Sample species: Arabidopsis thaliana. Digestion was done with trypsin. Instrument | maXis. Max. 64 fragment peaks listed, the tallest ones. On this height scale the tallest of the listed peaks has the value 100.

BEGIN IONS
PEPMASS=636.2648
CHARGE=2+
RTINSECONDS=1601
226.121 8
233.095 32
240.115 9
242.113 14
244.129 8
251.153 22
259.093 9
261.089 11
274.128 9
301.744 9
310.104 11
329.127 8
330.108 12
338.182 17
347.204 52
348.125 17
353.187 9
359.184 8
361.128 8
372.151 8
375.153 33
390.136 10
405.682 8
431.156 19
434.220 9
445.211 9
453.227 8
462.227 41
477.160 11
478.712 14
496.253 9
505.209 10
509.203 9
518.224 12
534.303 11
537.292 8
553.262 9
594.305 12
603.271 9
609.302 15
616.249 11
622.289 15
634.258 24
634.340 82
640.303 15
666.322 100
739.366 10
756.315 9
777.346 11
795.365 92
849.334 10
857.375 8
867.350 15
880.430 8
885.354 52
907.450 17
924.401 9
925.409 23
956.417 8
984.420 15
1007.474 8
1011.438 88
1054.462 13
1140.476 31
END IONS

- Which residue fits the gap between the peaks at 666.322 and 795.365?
  That is a gap of 129.043, so it matches glutamate (E) (residue mass 129.043).

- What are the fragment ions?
  233.095 = a_2; 259.093 = internal-EE; 261.089 = b_2; 330.108 = b_3-18; 347.204 = y_3; 348.125 = b_3; 445.211 = y_4-17; 462.227 = y_4; 477.160 = b_4; 609.302 = y_5; 666.322 = y_6; 777.346 = y_7-18; 795.365 = y_7; 924.401 = y_8; 1011.438 = y_9; 1140.476 = y_10

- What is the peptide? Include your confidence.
  MESEEGFDATR
Conf.: 0.99

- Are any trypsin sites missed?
  None.

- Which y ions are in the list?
  y3, y4, y5, y6, y7, y8, y9 and y10.

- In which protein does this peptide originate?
  Protein transport protein SEC23 E (SEC23E, Q9LUG1), residues 537 to 547 (shared; other genes: 2).

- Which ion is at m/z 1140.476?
  m/z 1140.476 corresponds to y_10, i.e. the last 10 residues (ESEEGFDATR), charge 1+.